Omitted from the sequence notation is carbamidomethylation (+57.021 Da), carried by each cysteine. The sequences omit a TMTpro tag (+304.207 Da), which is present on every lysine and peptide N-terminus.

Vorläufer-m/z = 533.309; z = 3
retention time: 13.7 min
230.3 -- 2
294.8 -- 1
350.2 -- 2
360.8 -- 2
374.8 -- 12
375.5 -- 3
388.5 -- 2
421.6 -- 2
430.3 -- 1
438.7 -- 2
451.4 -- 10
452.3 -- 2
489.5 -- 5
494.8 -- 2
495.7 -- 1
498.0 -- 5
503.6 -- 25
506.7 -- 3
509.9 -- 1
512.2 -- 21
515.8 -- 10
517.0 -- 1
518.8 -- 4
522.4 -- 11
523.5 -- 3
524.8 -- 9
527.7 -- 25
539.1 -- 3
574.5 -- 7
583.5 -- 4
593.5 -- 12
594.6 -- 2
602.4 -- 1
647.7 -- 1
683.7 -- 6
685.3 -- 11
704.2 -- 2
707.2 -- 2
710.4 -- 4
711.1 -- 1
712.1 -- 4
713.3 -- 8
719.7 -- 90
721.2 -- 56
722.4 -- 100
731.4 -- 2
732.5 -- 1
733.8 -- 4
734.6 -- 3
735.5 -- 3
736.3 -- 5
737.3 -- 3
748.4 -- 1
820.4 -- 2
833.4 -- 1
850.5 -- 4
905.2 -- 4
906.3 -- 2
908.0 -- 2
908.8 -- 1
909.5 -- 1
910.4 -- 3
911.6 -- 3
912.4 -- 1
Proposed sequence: RGTEQEAAK
Reliability: secure, 99%
Other candidates: nothing close
Mods: only the fixed ones
Elemental formula: C55[13C]14H118N16[15N]4O22
Calculated monoisotopic mass: 1596.9081 Da
Explained intensity: 41%
Bond coverage: 5 of 8
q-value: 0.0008
Protein: Thyroid hormone receptor-associated protein 3 (THRAP3, Q9Y2W1)
Position in protein: 660-668
Taxon: Homo sapiens
Observed mass: 1596.905 Da
Order not shown by the fragments: R1-E4
Assignments: 374.8 b4++, 451.4 y1, 452.3 y1 M+1, 503.6 b6++, 522.4 y2, 523.5 y2 M+1, 527.7 prec-H2O+++, 539.1 b7++, 574.5 b8++, 593.5 y3, 594.6 y3 M+1, 722.4 y4, 850.5 y5

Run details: In terms of species, the sample is from Homo sapiens. The sample: material: cultured cells; health: pancreatic ductal adenocarcinoma (KRAS mutant); extract: total peptides (global proteome); multiplexed conditions: SCH772984 1 uM vs vehicle (DMSO), 1 h and 24 h; fraction: 15. Protein cleavage by trypsin. MS instrument: Orbitrap Fusion Lumos | fragmentation: CID. Fragments were measured at unit resolution, so match them within 0.5 m/z.